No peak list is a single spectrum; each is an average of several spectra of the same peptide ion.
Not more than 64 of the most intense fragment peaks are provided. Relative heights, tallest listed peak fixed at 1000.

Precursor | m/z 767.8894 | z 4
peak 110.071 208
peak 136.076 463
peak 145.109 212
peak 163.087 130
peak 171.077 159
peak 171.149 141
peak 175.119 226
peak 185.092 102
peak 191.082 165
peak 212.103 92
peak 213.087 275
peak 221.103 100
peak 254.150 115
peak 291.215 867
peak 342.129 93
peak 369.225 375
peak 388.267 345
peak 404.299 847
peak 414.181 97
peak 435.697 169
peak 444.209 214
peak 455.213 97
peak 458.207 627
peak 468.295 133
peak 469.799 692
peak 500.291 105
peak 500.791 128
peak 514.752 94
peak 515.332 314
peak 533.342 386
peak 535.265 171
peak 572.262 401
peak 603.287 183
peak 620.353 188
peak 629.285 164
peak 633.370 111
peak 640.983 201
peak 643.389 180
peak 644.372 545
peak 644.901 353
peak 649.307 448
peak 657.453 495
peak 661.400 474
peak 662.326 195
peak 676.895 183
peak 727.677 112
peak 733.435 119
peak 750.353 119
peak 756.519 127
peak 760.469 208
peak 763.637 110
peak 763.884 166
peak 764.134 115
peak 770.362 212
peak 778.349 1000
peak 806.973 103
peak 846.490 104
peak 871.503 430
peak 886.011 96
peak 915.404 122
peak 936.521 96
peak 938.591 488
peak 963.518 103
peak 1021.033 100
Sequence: (itraq4)-ENFNEHIDNYDK(itraq4)IMEQVQELK(itraq4)
Estimated probability: 0.99
Modified residues: an iTRAQ 4-plex tag on the N-terminus, an iTRAQ 4-plex tag on K12 and an iTRAQ 4-plex tag on K21; Elemental formula: C126[13C]9H210N33[15N]3O43S; Monoisotopic mass: 3067.5286 Da; Intensity explained: 59%; Stretches of unproven order: E1-F3, Y10-K12, M14-E15
What each peak is:
imm. H	110.071
imm. Y	136.076
whole tag	145.109
y1	291.215
y2	404.299
b6^2	458.207
b7^2	514.752
y3-H2O	515.332
y3	533.342
b3	535.265
b8^2	572.262
b12^3	603.287
b9^2	629.285
b13^3	640.983
y4-H2O	643.389
y4-NH3	644.372
b4	649.307
y4	661.400
b15^3	727.677
a5	750.353
y5	760.469
precursor-NH3^4	763.637
precursor-NH3^4 13C	763.884
precursor-NH3^4 13C2	764.134
b16^3	770.362
b5	778.349
y6-NH3	871.503
b6	915.404
y13^2	963.518
y14^2	1021.033

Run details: Material from Plasmodium falciparum was analysed. The technique used to fragment the peptides was HCD.